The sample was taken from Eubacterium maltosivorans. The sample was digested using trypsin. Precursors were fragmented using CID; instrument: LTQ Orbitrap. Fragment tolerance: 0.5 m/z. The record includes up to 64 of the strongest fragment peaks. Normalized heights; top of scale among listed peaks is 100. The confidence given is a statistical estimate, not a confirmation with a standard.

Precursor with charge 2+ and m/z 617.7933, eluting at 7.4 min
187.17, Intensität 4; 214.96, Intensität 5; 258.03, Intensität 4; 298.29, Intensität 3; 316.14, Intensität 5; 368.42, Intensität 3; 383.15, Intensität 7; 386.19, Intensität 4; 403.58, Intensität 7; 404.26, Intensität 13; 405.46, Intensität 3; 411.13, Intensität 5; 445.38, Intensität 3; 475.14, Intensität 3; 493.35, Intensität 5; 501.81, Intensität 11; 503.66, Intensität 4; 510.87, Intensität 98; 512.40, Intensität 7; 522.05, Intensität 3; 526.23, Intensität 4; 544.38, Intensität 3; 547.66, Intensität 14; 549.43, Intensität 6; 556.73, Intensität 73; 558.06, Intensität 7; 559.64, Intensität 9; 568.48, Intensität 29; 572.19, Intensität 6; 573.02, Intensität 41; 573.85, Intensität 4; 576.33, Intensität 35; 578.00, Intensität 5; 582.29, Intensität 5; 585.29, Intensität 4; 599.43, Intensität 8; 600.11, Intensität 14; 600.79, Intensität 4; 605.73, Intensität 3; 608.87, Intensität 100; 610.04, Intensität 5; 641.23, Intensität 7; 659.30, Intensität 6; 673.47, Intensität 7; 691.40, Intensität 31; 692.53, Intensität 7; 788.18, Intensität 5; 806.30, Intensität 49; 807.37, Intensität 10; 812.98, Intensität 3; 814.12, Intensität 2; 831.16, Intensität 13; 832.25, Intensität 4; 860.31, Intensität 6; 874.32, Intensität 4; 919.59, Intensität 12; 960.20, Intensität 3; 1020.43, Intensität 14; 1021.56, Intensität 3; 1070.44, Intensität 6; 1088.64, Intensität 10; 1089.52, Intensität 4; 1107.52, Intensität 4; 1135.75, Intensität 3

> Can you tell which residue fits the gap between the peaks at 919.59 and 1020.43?
Subtraction gives 100.84, which matches the residue mass of threonine (T) (101.05).

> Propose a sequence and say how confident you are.
#1 VDTLDDGDKEK, near certain

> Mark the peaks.
608.87,p-18^2
510.87,y(9)^2
806.30,y(7)
576.33,y(5)
691.40,y(6)
568.48,y(10)^2
1020.43,y(9)
404.26,y(3)
831.16,b(8)
919.59,y(8)
501.81,y(9)-18^2
807.37,y(7) isotope
1088.64,b(10)
692.53,y(6) isotope
641.23,b(6)-18
673.47,y(6)-18
659.30,b(6)
1070.44,b(10)-18
316.14,b(3)
411.13,b(4)-18
1089.52,b(10) isotope
386.19,y(3)-18
832.25,b(8) isotope
526.23,b(5)-18
187.17,a(2)
405.46,y(3) isotope
544.38,b(5)
1021.56,y(9) isotope
298.29,b(3)-18

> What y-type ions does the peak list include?
y3, y5, y6, y7, y8, y9 and y10.

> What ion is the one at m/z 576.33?
For m/z 576.33, the assignment is y(5): the last 5 residues (GDKEK), charge 1+.